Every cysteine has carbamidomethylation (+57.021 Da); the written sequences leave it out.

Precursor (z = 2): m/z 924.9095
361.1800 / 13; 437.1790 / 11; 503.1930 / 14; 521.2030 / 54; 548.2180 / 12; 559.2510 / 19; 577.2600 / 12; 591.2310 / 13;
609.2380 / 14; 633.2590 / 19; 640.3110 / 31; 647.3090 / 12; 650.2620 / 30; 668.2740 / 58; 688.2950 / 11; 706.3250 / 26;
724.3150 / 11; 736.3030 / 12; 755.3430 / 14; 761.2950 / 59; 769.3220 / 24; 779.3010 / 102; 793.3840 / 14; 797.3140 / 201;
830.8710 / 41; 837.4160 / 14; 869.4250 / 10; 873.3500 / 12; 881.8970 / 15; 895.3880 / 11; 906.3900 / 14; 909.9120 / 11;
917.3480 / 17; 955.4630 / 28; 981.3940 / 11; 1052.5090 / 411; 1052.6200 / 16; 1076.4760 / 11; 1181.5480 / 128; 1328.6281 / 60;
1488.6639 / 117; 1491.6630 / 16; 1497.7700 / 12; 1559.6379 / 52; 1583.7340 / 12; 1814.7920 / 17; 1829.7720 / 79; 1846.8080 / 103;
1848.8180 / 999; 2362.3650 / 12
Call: STTACFEPSLDYCVAK (confident, 99%)
Monoisotopic mass: 1847.8070 Da
Mass error: -1.4 ppm
Share of listed intensity explained: 78%
Bonds covered: 9 of 15
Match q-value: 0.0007
Annotated peaks: 1848.8180: p, 1052.5090: y9, 797.3140: b7, 1181.5480: y10, 1488.6639: y12, 779.3010: b7-H2O, 1328.6281: y11, 668.2740: b6, 521.2030: b5, 830.8710: y14²⁺, 640.3110: y5, 650.2620: b6-H2O, 955.4630: y8, 769.3220: a7, 755.3430: y6, 503.1930: b5-H2O, 736.3030: y12-NH3²⁺, 1076.4760: b10-H2O, 981.3940: b9

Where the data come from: Organism: Phytophthora nicotianae. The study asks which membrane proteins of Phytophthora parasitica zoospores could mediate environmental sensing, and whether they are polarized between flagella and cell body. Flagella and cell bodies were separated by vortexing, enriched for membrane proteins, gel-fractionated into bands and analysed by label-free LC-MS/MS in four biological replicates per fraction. Conditions of this sample: material: zoospore cell body membrane fraction; time: zoospore stage; medium: V8 liquid medium, then 2% water agar for 7 days, zoospores released in water; extract: membrane-enriched (Mem-PER), SDS-PAGE gel band in-gel tryptic digest. enzyme=trypsin. Mass spectrometer used: timsTOF Pro.